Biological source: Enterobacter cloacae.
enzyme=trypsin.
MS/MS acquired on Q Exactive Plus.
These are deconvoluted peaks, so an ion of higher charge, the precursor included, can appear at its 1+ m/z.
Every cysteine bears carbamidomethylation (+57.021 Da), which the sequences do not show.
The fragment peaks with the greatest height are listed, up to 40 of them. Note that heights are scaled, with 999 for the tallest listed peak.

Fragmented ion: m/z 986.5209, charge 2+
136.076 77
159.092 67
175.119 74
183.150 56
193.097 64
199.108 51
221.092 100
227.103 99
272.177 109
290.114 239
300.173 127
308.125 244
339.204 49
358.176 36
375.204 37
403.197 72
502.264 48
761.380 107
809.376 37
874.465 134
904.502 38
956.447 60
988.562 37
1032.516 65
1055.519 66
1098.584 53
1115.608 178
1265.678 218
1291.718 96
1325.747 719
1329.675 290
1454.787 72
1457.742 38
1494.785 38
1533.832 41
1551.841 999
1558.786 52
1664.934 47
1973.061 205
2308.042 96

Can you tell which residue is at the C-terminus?
Arginine, written R.

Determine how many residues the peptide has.
Its length is 17 residues.

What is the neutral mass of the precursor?
Mass (neutral) 1971.027 Da, computed as (m/z − 1.00728) × 2.

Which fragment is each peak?
y13+ 1551.841; y11+ 1325.747; b3+ 308.125; b3-H2O+ 290.114; y9+ 1115.608; y7+ 874.465; y6+ 761.380; b2+ 221.092; internal PE 227.103; imm(Y) 136.076; y1+ 175.119; y12+ 1454.787; b4-H2O+ 403.197; a2+ 193.097; b10+ 1098.584; internal PE-CO 199.108; internal PIQ 339.204; y14+ 1664.934; y13-H2O+ 1533.832

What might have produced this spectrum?
GYSLPEPIQLLNEETIR [0.99]

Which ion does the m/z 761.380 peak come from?
You are looking at y6+ at m/z 761.380, which corresponds to the last 6 residues (NEETIR), charge 1+.

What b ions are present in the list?
b2, b3 and b10.